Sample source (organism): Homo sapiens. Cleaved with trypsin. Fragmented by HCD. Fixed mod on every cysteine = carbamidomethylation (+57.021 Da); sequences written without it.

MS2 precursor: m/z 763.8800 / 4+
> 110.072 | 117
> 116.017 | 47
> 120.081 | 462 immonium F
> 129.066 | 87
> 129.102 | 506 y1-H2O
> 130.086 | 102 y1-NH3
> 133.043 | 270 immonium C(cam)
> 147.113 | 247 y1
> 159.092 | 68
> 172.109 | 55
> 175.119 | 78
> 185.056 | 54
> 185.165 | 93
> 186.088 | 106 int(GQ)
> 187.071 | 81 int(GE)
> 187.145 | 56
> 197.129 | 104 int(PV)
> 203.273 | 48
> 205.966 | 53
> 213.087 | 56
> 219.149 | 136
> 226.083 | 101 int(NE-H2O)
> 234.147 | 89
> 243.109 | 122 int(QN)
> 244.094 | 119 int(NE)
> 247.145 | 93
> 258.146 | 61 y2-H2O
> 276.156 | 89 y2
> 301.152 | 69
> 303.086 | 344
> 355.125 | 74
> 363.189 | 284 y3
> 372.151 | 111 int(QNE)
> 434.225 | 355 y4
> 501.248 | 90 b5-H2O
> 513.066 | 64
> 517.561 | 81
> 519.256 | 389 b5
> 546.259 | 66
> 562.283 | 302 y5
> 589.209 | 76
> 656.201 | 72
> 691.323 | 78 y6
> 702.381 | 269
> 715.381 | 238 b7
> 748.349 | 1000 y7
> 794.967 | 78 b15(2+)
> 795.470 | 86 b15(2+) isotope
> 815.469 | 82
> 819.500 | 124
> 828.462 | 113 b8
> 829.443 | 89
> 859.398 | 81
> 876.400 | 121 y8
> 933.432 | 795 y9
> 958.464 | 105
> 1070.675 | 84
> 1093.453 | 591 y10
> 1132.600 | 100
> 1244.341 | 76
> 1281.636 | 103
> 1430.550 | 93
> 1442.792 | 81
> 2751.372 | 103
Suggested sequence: KGFGEPVLPRPPSLIQNECGQGEQASEK
Confidence: strong, 90%
Chemical formula: C131H210N38O44S
Calculated monoisotopic mass: 3051.5084 Da
Backbone bonds with an ion: 14 of 27
Measured neutral mass: 3051.491 Da